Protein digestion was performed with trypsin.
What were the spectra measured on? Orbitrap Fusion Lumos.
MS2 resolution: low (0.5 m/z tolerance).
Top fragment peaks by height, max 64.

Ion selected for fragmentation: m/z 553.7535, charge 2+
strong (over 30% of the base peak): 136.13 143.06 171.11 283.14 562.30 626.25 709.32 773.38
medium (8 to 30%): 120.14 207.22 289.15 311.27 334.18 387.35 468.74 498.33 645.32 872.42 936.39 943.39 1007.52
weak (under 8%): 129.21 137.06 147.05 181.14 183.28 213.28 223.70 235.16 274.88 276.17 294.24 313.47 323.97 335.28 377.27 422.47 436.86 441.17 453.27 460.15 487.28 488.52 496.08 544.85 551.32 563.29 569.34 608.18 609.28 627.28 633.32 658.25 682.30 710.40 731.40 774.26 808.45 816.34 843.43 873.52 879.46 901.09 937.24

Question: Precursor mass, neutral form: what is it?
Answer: Subtract 1.00728 from the m/z and multiply the result by 2: 1105.492 Da.

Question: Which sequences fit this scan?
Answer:
1. VAYFGQM[Oxidation]M[Oxidation]K, probability 99%

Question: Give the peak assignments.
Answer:
y1	147.05
y2	294.24
y3	441.17
y4	569.34
y5	626.25
y6	773.38
y6^2+	387.35
y7	936.39
y7^2+	468.74
y8	1007.52
b2	171.11
b3	334.18
y2-18	276.17
y5-17	609.28
b8-17	943.39
a2	143.06
a4	453.27
prec-18^2+	544.85
imm F	120.14
imm Y	136.13
y5 13C	627.28
y6 13C	774.26
y7 13C	937.24

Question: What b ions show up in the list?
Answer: b2 and b3.

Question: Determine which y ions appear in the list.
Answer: y1, y2, y3, y4, y5, y6, y7 and y8.